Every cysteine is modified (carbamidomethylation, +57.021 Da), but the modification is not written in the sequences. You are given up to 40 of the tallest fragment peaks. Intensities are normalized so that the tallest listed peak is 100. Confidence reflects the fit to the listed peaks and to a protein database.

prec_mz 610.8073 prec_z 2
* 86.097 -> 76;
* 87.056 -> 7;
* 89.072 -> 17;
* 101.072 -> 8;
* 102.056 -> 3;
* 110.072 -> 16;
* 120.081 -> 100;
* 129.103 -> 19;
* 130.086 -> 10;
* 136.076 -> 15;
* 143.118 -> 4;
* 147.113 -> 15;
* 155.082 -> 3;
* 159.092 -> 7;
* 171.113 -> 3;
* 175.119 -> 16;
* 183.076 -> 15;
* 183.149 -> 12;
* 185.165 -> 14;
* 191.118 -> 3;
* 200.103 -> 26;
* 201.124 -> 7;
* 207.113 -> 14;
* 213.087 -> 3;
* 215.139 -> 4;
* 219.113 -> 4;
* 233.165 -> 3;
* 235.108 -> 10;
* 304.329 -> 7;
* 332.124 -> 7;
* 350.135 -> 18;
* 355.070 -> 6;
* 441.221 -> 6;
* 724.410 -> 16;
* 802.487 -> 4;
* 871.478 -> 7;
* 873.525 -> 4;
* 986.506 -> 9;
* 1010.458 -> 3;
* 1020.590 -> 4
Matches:
1) FSDFLGLHER (near certain)
Elemental formula: C56H81N15O16
Theoretical neutral mass: 1219.5986 Da
Bond coverage: 5 of 9
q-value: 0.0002
Neutral mass: 1219.600 Da
What each peak is: 120.081 F immonium, 86.097 L/I immonium, 350.135 b3, 110.072 H immonium, 724.410 y6, 175.119 y1, 207.113 a2, 235.108 b2, 986.506 y8, 332.124 b3-H2O, 871.478 y7, 441.221 y3, 143.118 LG-CO internal, 171.113 LG internal, 102.056 E immonium

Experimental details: The enzyme used for digestion was trypsin. Mass spectrometer: Q Exactive.